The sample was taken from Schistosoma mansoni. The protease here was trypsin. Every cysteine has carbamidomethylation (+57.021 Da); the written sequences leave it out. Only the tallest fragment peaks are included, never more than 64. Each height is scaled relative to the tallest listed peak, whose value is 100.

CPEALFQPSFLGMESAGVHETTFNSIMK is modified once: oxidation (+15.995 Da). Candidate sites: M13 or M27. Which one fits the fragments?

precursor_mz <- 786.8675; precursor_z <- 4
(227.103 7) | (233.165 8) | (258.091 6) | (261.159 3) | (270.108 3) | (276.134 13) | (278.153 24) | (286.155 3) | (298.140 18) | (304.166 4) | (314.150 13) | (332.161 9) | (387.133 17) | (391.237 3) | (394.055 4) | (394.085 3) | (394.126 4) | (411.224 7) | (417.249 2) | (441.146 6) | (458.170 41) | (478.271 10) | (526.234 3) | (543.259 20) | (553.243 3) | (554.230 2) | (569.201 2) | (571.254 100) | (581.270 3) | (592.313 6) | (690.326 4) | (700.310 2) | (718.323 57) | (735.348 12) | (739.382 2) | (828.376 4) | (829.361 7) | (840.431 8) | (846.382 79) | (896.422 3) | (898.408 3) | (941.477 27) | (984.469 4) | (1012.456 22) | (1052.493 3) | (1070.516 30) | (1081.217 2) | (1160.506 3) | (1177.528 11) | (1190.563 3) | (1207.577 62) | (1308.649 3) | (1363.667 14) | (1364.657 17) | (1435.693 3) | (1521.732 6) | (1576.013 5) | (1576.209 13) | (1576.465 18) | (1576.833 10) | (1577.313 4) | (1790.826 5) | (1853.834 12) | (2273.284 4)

The signal assigned to y8 at 941.477, y9 at 1070.516 and y10 at 1207.577 is compatible with M13 and not with M27. Modified at M13: CPEALFQPSFLGM(ox)ESAGVHETTFNSIMK.

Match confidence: confident, 99%
Labelled peaks: b5 (571.254), b7 (846.382), y10 (1207.577), b6 (718.323), b4 (458.170), y9 (1070.516), y8 (941.477), y2 (278.153), b9-18 (1012.456), a5 (543.259), int(PEA) (298.140), b3 (387.133), y12 (1363.667), int(FQ) (276.134), int(PSF-18) (314.150), b10 (1177.528), y4 (478.271), int(PSF) (332.161), y7 (840.431), int(LF-28) (233.165), int(PEAL) (411.224), int(PE) (227.103), b7-17 (829.361), b2 (258.091), y14 (1521.732), y5 (592.313), y17-64 (1790.826), y18^2 (984.469), a6 (690.326), b7-18 (828.376), b10-17 (1160.506), int(LF) (261.159), b5-18 (553.243), y3 (391.237), y6 (739.382), b6-18 (700.310)